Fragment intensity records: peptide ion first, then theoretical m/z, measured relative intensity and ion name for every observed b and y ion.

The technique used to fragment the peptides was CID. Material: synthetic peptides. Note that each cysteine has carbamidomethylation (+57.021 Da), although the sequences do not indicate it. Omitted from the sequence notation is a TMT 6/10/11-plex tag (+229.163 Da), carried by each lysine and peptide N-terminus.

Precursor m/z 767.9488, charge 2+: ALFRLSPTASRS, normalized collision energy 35
```text
m/z 301.21: 3 (b1)
m/z 414.29: 4 (b2)
m/z 459.29: 1 (b6(2+))
m/z 558.34: 1 (b8(2+))
m/z 561.36: 4 (b3)
m/z 593.86: 3 (b9(2+))
m/z 617.85: 1 (y11(2+))
m/z 618.32: 5 (y6)
m/z 637.38: 5 (b10(2+))
m/z 705.35: 5 (y7)
m/z 715.43: 100 (b11(2+))
m/z 717.46: 9 (b4)
m/z 818.44: 7 (y8)
m/z 830.54: 2 (b5)
m/z 917.58: 4 (b6)
m/z 974.54: 2 (y9)
m/z 1014.63: 2 (b7)
m/z 1115.68: 1 (b8)
m/z 1186.71: 2 (b9)
m/z 1273.75: 3 (b10)
```

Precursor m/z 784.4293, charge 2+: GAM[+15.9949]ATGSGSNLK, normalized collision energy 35
```text
m/z 287.19: 28 (b1)
m/z 358.23: 32 (b2)
m/z 376.28: 100 (y1)
m/z 417.75: 4 (y6(2+))
m/z 446.26: 38 (y7(2+))
m/z 489.36: 45 (y2)
m/z 496.78: 6 (y8(2+))
m/z 505.26: 34 (b3)
m/z 532.30: 19 (y9(2+))
m/z 576.30: 28 (b4)
m/z 603.40: 36 (y3)
m/z 641.34: 4 (y11(2+))
m/z 677.35: 62 (b5)
m/z 690.43: 11 (y4)
m/z 734.37: 79 (b6)
m/z 747.46: 81 (y5)
m/z 821.40: 23 (b7)
m/z 834.49: 36 (y6)
m/z 878.42: 11 (b8)
m/z 891.51: 72 (y7)
m/z 965.46: 15 (b9)
m/z 992.56: 49 (y8)
m/z 1063.59: 57 (y9)
m/z 1079.50: 36 (b10)
m/z 1192.58: 53 (b11)
m/z 1210.63: 26 (y10)
m/z 1281.67: 11 (y11)
```

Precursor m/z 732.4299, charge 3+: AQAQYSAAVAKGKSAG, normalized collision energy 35
```text
m/z 301.21: 10 (b1)
m/z 429.27: 11 (b2)
m/z 500.30: 8 (b3)
m/z 503.33: 6 (y6(2+))
m/z 538.85: 21 (y7(2+))
m/z 588.38: 18 (y8(2+))
m/z 591.37: 3 (y4)
m/z 623.90: 23 (y9(2+))
m/z 628.36: 31 (b4)
m/z 648.39: 32 (y5)
m/z 659.42: 35 (y10(2+))
m/z 702.93: 25 (y11(2+))
m/z 774.45: 26 (b11(2+))
m/z 784.46: 22 (y12(2+))
m/z 791.42: 13 (b5)
m/z 848.49: 11 (y13(2+))
m/z 878.46: 8 (b6)
m/z 884.01: 22 (y14(2+))
m/z 948.04: 25 (y15(2+))
m/z 949.49: 13 (b7)
m/z 981.59: 2 (b13(2+))
m/z 1005.65: 10 (y6)
m/z 1020.53: 100 (b8)
m/z 1025.11: 2 (b14(2+))
m/z 1076.68: 20 (y7)
m/z 1119.60: 8 (b9)
m/z 1175.75: 9 (y8)
m/z 1190.64: 7 (b10)
m/z 1246.79: 7 (y9)
m/z 1317.83: 4 (y10)
```